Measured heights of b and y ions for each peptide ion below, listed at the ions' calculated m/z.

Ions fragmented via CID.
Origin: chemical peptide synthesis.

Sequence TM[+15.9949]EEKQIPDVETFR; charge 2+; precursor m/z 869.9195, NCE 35
[
249.090: 1.0 (b(2)),
322.187: 1.2 (y(2)),
378.133: 4.5 (b(3)),
423.235: 11.3 (y(3)),
432.217: 0.2 (y(7)^2),
507.176: 15.5 (b(4)),
544.750: 0.7 (b(9)^2),
552.278: 9.5 (y(4)),
594.284: 0.8 (b(10)^2),
616.835: 8.2 (y(10)^2),
635.271: 6.6 (b(5)),
651.346: 94.7 (y(5)),
658.806: 0.5 (b(11)^2),
681.357: 14.5 (y(11)^2),
763.329: 16.2 (b(6)),
766.373: 5.3 (y(6)),
782.864: 0.2 (b(13)^2),
819.396: 4.6 (y(13)^2),
863.426: 100.0 (y(7)),
876.413: 8.5 (b(7)),
973.466: 0.7 (b(8)),
976.510: 44.9 (y(8)),
1088.493: 27.9 (b(9)),
1104.568: 45.7 (y(9)),
1187.561: 5.4 (b(10)),
1232.663: 16.3 (y(10)),
1316.604: 4.9 (b(11)),
1361.706: 6.7 (y(11)),
1417.651: 1.4 (b(12)),
1490.749: 3.3 (y(12)),
1564.720: 2.0 (b(13))
]

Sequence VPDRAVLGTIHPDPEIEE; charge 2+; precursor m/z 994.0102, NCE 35
[
312.155: 0.5 (b(3)),
390.187: 2.4 (y(3)),
455.261: 1.8 (b(9)^2),
468.257: 1.3 (b(4)),
519.230: 0.4 (y(4)),
539.294: 1.4 (b(5)),
539.756: 1.4 (y(9)^2),
580.333: 3.4 (b(11)^2),
590.280: 0.4 (y(10)^2),
616.282: 45.7 (y(5)),
638.362: 5.8 (b(6)),
675.333: 0.3 (y(12)^2),
686.373: 23.3 (b(13)^2),
731.309: 2.5 (y(6)),
734.899: 2.2 (b(14)^2),
751.446: 8.4 (b(7)),
760.386: 0.3 (y(14)^2),
799.420: 21.1 (b(15)^2),
808.468: 5.1 (b(8)),
828.362: 41.2 (y(7)),
838.436: 15.0 (y(15)^2),
855.962: 26.5 (b(16)^2),
895.950: 4.8 (y(16)^2),
909.515: 6.5 (b(9)),
920.484: 41.5 (b(17)^2),
944.476: 5.6 (y(17)^2),
965.421: 19.5 (y(8)),
1022.599: 29.2 (b(10)),
1078.505: 3.8 (y(9)),
1159.658: 92.7 (b(11)),
1179.553: 3.4 (y(10)),
1236.574: 10.0 (y(11)),
1256.711: 2.0 (b(12)),
1349.658: 7.0 (y(12)),
1371.738: 100.0 (b(13)),
1448.727: 1.1 (y(13)),
1468.791: 0.1 (b(14)),
1519.764: 1.1 (y(14)),
1597.833: 0.6 (b(15)),
1675.865: 0.2 (y(15)),
1710.917: 0.7 (b(16))
]

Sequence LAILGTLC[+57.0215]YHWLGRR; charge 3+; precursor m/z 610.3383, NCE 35
[
175.119: 0.2 (y(1)),
185.128: 4.3 (b(2)),
251.166: 0.5 (y(4)^2),
298.213: 15.0 (b(3)),
331.220: 1.0 (y(2)),
388.242: 0.1 (y(3)),
411.297: 7.1 (b(4)),
412.736: 2.7 (y(6)^2),
468.318: 3.5 (b(5)),
494.267: 1.9 (y(7)^2),
501.326: 1.6 (y(4)),
569.366: 3.3 (b(6)),
574.283: 5.7 (y(8)^2),
630.825: 2.8 (y(9)^2),
681.348: 10.3 (y(10)^2),
682.450: 3.0 (b(7)),
687.405: 0.9 (y(5)),
709.859: 100.0 (y(11)^2),
766.401: 63.4 (y(12)^2),
822.943: 66.4 (y(13)^2),
842.480: 3.9 (b(8)),
858.462: 12.8 (y(14)^2),
987.527: 0.2 (y(7)),
1005.544: 0.1 (b(9)),
1142.603: 0.3 (b(10)),
1147.558: 0.2 (y(8)),
1361.690: 0.1 (y(10))
]

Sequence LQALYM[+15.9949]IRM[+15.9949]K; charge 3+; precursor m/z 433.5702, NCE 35
[
147.113: 0.1 (y(1)),
242.150: 10.0 (b(2)),
282.170: 0.1 (y(4)^2),
294.148: 0.1 (y(2)),
313.187: 1.7 (b(3)),
355.688: 0.2 (y(5)^2),
426.271: 0.2 (b(4)),
437.220: 0.2 (y(6)^2),
450.249: 0.3 (y(3)),
493.762: 4.3 (y(7)^2),
503.281: 0.1 (b(8)^2),
529.280: 100.0 (y(8)^2),
563.333: 0.2 (y(4)),
576.799: 0.2 (b(9)^2),
589.334: 0.1 (b(5)),
593.310: 12.1 (y(9)^2),
710.369: 0.1 (y(5)),
736.370: 0.1 (b(6)),
849.454: 0.1 (b(7)),
873.432: 0.1 (y(6)),
986.516: 0.1 (y(7)),
1005.555: 0.1 (b(8)),
1057.553: 0.1 (y(8))
]

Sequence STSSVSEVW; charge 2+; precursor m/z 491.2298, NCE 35
[
189.087: 11.6 (b(2)),
205.097: 85.9 (y(1)),
276.119: 1.9 (b(3)),
304.166: 18.3 (y(2)),
363.151: 9.2 (b(4)),
433.208: 13.8 (y(3)),
462.219: 100.0 (b(5)),
520.240: 96.1 (y(4)),
549.251: 12.9 (b(6)),
619.309: 9.5 (y(5)),
678.294: 11.3 (b(7)),
706.341: 4.2 (y(6)),
777.362: 89.4 (b(8)),
793.373: 4.6 (y(7)),
894.420: 0.5 (y(8))
]

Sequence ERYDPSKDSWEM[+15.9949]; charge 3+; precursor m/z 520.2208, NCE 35
[
166.053: 4.8 (y(1)),
225.111: 0.2 (b(3)^2),
282.624: 0.2 (b(4)^2),
286.151: 0.4 (b(2)),
295.096: 2.8 (y(2)),
331.151: 0.2 (b(5)^2),
374.667: 1.0 (b(6)^2),
406.168: 0.3 (y(6)^2),
438.714: 1.5 (b(7)^2),
449.214: 0.6 (b(3)),
449.684: 0.6 (y(7)^2),
481.175: 0.9 (y(3)),
496.228: 0.7 (b(8)^2),
498.211: 100.0 (y(8)^2),
539.744: 1.4 (b(9)^2),
555.724: 0.5 (y(9)^2),
564.241: 2.4 (b(4)),
568.207: 0.1 (y(4)),
632.783: 5.5 (b(10)^2),
637.256: 0.2 (y(10)^2),
661.294: 0.4 (b(5)),
683.234: 1.2 (y(5)),
697.305: 18.8 (b(11)^2),
748.326: 0.6 (b(6)),
811.329: 0.5 (y(6)),
876.421: 0.1 (b(7)),
898.361: 0.1 (y(7)),
991.448: 0.1 (b(8)),
995.414: 0.1 (y(8)),
1078.480: 0.1 (b(9)),
1110.441: 0.1 (y(9)),
1264.559: 0.1 (b(10))
]

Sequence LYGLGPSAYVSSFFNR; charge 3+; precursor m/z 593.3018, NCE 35
[
175.119: 2.8 (y(1)),
277.155: 20.4 (b(2)),
289.162: 5.4 (y(2)),
292.153: 3.4 (y(4)^2),
334.176: 10.9 (b(3)),
335.669: 5.1 (y(5)^2),
379.185: 13.2 (y(6)^2),
428.719: 6.2 (y(7)^2),
436.230: 39.9 (y(3)),
447.260: 22.3 (b(4)),
504.282: 12.7 (b(5)),
510.251: 8.2 (y(8)^2),
545.769: 17.6 (y(9)^2),
583.299: 44.8 (y(4)),
601.334: 0.8 (b(6)),
637.812: 20.8 (y(11)^2),
666.323: 43.2 (y(12)^2),
670.331: 30.3 (y(5)),
688.366: 3.8 (b(7)),
751.375: 100.0 (y(14)^2),
757.363: 60.4 (y(6)),
759.404: 24.1 (b(8)),
832.907: 4.4 (y(15)^2),
856.431: 7.5 (y(7)),
922.467: 26.6 (b(9)),
1019.495: 2.3 (y(8)),
1021.535: 15.4 (b(10)),
1090.532: 0.6 (y(9)),
1108.567: 1.7 (b(11)),
1177.564: 1.7 (y(10)),
1195.599: 0.8 (b(12))
]

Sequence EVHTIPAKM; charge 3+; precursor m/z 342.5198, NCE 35
[
150.058: 1.1 (y(1)),
175.099: 1.0 (y(3)^2),
223.625: 100.0 (y(4)^2),
229.118: 2.7 (b(2)),
278.153: 2.7 (y(2)),
280.167: 0.2 (y(5)^2),
290.658: 5.0 (b(5)^2),
330.691: 9.4 (y(6)^2),
349.190: 6.2 (y(3)),
374.703: 0.2 (b(7)^2),
399.221: 0.9 (y(7)^2),
438.751: 1.8 (b(8)^2),
446.243: 76.9 (y(4)),
467.225: 0.9 (b(4)),
559.327: 0.1 (y(5)),
580.309: 1.9 (b(5)),
677.362: 0.1 (b(6)),
748.399: 0.1 (b(7))
]

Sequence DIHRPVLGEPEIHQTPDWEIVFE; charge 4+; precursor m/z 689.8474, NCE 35
[
207.115: 0.1 (b(5)^3),
229.118: 0.6 (b(2)),
240.138: 0.1 (b(6)^3),
277.833: 0.2 (b(7)^3),
295.129: 10.1 (y(2)),
296.840: 0.3 (b(8)^3),
310.169: 0.1 (b(5)^2),
339.854: 0.1 (b(9)^3),
366.177: 0.1 (b(3)),
372.205: 0.1 (b(10)^3),
394.197: 1.4 (y(3)),
415.219: 0.1 (b(11)^3),
416.245: 0.1 (b(7)^2),
498.600: 0.2 (b(13)^3),
507.281: 0.7 (y(4)),
509.277: 0.4 (b(9)^2),
522.278: 0.2 (b(4)),
541.286: 0.7 (b(14)^3),
574.969: 0.4 (b(15)^3),
607.320: 0.5 (b(16)^3),
619.331: 0.4 (b(5)),
622.325: 1.0 (b(11)^2),
636.324: 0.7 (y(5)),
678.867: 1.6 (b(12)^2),
707.689: 2.7 (b(18)^3),
718.399: 0.1 (b(6)),
750.703: 16.9 (b(19)^3),
757.370: 1.3 (y(12)^2),
797.737: 0.3 (y(20)^3),
811.426: 0.5 (b(14)^2),
821.891: 100.0 (y(13)^2),
831.484: 0.7 (b(7)),
861.950: 1.6 (b(15)^2),
870.417: 13.1 (y(14)^2),
870.443: 13.1 (b(22)^3),
881.118: 0.1 (y(22)^3),
888.505: 0.3 (b(8)),
937.430: 0.2 (y(7)),
963.449: 0.1 (y(16)^2),
967.990: 0.3 (b(17)^2),
1017.548: 0.2 (b(9)),
1034.483: 0.1 (y(8)),
1061.029: 0.6 (b(18)^2),
1069.526: 0.1 (y(18)^2),
1114.600: 0.1 (b(10)),
1125.551: 8.2 (b(19)^2),
1135.531: 0.1 (y(9)),
1182.093: 5.5 (b(20)^2),
1231.627: 0.9 (b(21)^2),
1263.589: 0.1 (y(10)),
1264.632: 0.1 (y(21)^2),
1305.161: 0.1 (b(22)^2),
1356.727: 0.1 (b(12))
]

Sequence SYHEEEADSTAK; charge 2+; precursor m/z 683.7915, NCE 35
[
218.150: 1.1 (y(2)),
251.103: 0.4 (b(2)),
319.198: 0.9 (y(3)),
361.172: 0.1 (y(7)^2),
388.148: 8.6 (b(6)^2),
388.162: 8.6 (b(3)),
406.230: 10.9 (y(4)),
423.667: 0.1 (b(7)^2),
481.180: 0.6 (b(8)^2),
490.214: 0.2 (y(9)^2),
517.204: 6.9 (b(4)),
521.257: 3.6 (y(5)),
524.696: 0.1 (b(9)^2),
558.744: 100.0 (y(10)^2),
575.220: 0.4 (b(10)^2),
592.294: 6.5 (y(6)),
610.739: 0.4 (b(11)^2),
640.276: 4.0 (y(11)^2),
646.247: 5.1 (b(5)),
721.336: 7.7 (y(7)),
775.289: 4.4 (b(6)),
846.326: 2.5 (b(7)),
850.379: 19.2 (y(8)),
961.353: 13.2 (b(8)),
979.421: 28.6 (y(9)),
1048.385: 1.0 (b(9)),
1116.480: 5.3 (y(10)),
1149.433: 0.7 (b(10)),
1220.470: 1.6 (b(11))
]

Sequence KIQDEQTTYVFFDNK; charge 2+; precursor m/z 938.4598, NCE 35
[
261.156: 1.2 (y(2)),
370.245: 8.8 (b(3)),
376.183: 17.6 (y(3)),
422.214: 1.2 (b(7)^2),
466.729: 0.4 (y(7)^2),
485.272: 31.1 (b(4)),
523.251: 34.3 (y(4)),
567.777: 2.2 (y(9)^2),
603.804: 1.9 (b(10)^2),
614.314: 12.7 (b(5)),
631.806: 4.3 (y(10)^2),
670.320: 100.0 (y(5)),
677.338: 2.1 (b(11)^2),
696.328: 2.6 (y(11)^2),
742.373: 13.3 (b(6)),
753.841: 3.2 (y(12)^2),
769.388: 43.7 (y(6)),
808.386: 11.1 (b(13)^2),
817.870: 3.9 (y(13)^2),
843.421: 12.0 (b(7)),
865.407: 4.4 (b(14)^2),
874.412: 14.1 (y(14)^2),
932.451: 11.1 (y(7)),
944.468: 4.7 (b(8)),
1033.499: 22.8 (y(8)),
1107.532: 26.6 (b(9)),
1134.547: 29.3 (y(9)),
1206.600: 78.5 (b(10)),
1262.605: 22.9 (y(10)),
1353.668: 28.6 (b(11)),
1391.648: 46.6 (y(11)),
1500.737: 19.9 (b(12)),
1506.675: 19.5 (y(12)),
1615.764: 46.3 (b(13)),
1634.733: 8.7 (y(13)),
1729.807: 2.7 (b(14)),
1747.817: 6.7 (y(14))
]

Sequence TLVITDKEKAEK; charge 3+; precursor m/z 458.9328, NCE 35
[
147.113: 1.5 (y(1)),
174.100: 0.1 (y(3)^2),
215.139: 61.0 (b(2)),
238.147: 0.3 (y(4)^2),
276.155: 0.7 (y(2)),
302.669: 0.5 (y(5)^2),
314.207: 13.6 (b(3)),
347.193: 3.0 (y(3)),
366.716: 6.5 (y(6)^2),
386.234: 0.2 (b(7)^2),
424.230: 2.5 (y(7)^2),
427.292: 2.4 (b(4)),
474.753: 17.8 (y(8)^2),
475.287: 17.9 (y(4)),
514.803: 0.3 (b(9)^2),
550.322: 0.7 (b(10)^2),
580.830: 100.0 (y(10)^2),
604.330: 2.7 (y(5)),
614.843: 4.8 (b(11)^2),
637.372: 26.5 (y(11)^2),
643.366: 2.5 (b(6)),
732.425: 2.9 (y(6)),
771.461: 0.2 (b(7)),
847.452: 1.4 (y(7)),
900.504: 0.2 (b(8)),
948.500: 4.2 (y(8)),
1028.599: 0.1 (b(9)),
1061.584: 0.1 (y(9)),
1099.636: 0.1 (b(10))
]

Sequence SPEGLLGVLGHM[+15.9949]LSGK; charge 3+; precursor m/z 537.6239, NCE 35
[
185.092: 12.7 (b(2)),
204.134: 1.4 (y(2)),
276.147: 0.4 (y(5)^2),
291.166: 3.1 (y(3)),
314.135: 10.8 (b(3)),
344.676: 6.6 (y(6)^2),
371.156: 2.5 (b(4)),
373.187: 12.0 (y(7)^2),
404.250: 2.9 (y(4)),
429.729: 9.6 (y(8)^2),
479.263: 7.5 (y(9)^2),
484.240: 8.9 (b(5)),
507.774: 29.0 (y(10)^2),
530.793: 1.1 (b(11)^2),
551.286: 6.0 (y(5)),
564.316: 40.2 (y(11)^2),
597.324: 7.4 (b(6)),
604.311: 1.3 (b(12)^2),
620.858: 16.3 (y(12)^2),
649.368: 100.0 (y(13)^2),
654.346: 4.0 (b(7)),
660.853: 1.8 (b(13)^2),
688.345: 5.7 (y(6)),
732.879: 1.6 (b(15)^2),
745.366: 15.7 (y(7)),
753.414: 10.0 (b(8)),
858.450: 6.5 (y(8)),
866.498: 1.5 (b(9)),
923.520: 0.6 (b(10)),
957.519: 0.5 (y(9)),
1014.540: 1.8 (y(10)),
1127.624: 0.2 (y(11)),
1207.614: 0.1 (b(12)),
1320.698: 0.1 (b(13))
]

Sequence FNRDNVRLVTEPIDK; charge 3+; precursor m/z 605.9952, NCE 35
[
262.119: 12.7 (b(2)),
262.140: 12.7 (y(2)),
267.127: 0.2 (b(4)^2),
301.163: 0.2 (y(5)^2),
324.148: 0.2 (b(5)^2),
375.224: 1.3 (y(3)),
401.221: 0.4 (y(7)^2),
418.220: 1.3 (b(3)),
451.733: 5.1 (b(7)^2),
472.277: 19.2 (y(4)),
508.275: 1.5 (b(8)^2),
533.247: 13.3 (b(4)),
535.814: 2.0 (y(9)^2),
557.809: 8.0 (b(9)^2),
585.348: 1.2 (y(10)^2),
601.319: 0.1 (y(5)),
608.333: 2.3 (b(10)^2),
642.370: 18.7 (y(11)^2),
647.290: 2.3 (b(5)),
672.855: 100.0 (b(11)^2),
699.883: 3.4 (y(12)^2),
702.367: 3.3 (y(6)),
721.381: 15.4 (b(12)^2),
746.358: 1.7 (b(6)),
777.923: 70.8 (b(13)^2),
777.934: 70.8 (y(13)^2),
801.435: 2.6 (y(7)),
835.436: 98.1 (b(14)^2),
902.459: 0.5 (b(7)),
914.519: 2.8 (y(8)),
1015.543: 0.1 (b(8)),
1070.620: 0.1 (y(9)),
1114.612: 0.1 (b(9)),
1169.689: 0.1 (y(10)),
1283.732: 0.1 (y(11)),
1344.702: 0.1 (b(11)),
1441.755: 0.1 (b(12))
]